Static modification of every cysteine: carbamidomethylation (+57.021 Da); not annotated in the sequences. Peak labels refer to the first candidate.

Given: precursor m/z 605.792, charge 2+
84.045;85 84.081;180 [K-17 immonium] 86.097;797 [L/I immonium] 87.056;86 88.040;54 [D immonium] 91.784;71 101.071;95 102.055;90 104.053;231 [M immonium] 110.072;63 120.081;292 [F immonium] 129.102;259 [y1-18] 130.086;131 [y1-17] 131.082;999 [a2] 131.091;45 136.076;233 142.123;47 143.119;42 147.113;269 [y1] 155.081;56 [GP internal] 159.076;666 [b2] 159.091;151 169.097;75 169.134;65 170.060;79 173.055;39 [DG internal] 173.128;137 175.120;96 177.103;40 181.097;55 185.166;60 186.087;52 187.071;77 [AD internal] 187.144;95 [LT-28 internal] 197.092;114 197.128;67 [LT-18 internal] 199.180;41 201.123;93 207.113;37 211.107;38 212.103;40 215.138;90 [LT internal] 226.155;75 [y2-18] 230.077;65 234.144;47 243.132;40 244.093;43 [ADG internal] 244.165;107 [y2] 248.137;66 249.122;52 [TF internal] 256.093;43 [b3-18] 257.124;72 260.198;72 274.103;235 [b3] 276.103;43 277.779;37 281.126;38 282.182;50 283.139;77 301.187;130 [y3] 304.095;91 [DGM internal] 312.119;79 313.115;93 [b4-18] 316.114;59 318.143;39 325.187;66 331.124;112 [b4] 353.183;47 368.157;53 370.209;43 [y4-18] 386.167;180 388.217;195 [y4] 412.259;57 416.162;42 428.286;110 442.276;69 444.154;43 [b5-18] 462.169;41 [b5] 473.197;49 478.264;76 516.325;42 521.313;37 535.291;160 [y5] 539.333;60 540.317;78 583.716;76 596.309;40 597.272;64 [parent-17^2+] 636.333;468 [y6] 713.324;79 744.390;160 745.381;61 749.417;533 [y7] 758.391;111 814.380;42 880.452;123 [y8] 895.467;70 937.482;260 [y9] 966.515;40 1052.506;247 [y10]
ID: SADGMLTFSGPK
Estimated confidence: 0.99
Elemental formula: C52H83N13O18S | Theoretical neutral mass: 1209.5700 Da | Intensity explained: 63% | Bond coverage: 10 of 11 | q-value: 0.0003 | Organism: Mus musculus | Measured neutral mass: 1209.569 Da | Residues the ladder does not order: S1-A2

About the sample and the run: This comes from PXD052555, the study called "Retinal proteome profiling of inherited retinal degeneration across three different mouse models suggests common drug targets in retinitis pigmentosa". Taxonomy: Mus musculus. Experimental condition: material: retina; genotype: Pde6b rd10 homozygous; health: retinitis pigmentosa model; time: postnatal day 38; setting: dark rearing to postnatal day 28, then cyclic light rearing for 9 days; sex: female. Digestion was done with trypsin. Run on Q Exactive, fragmented with HCD.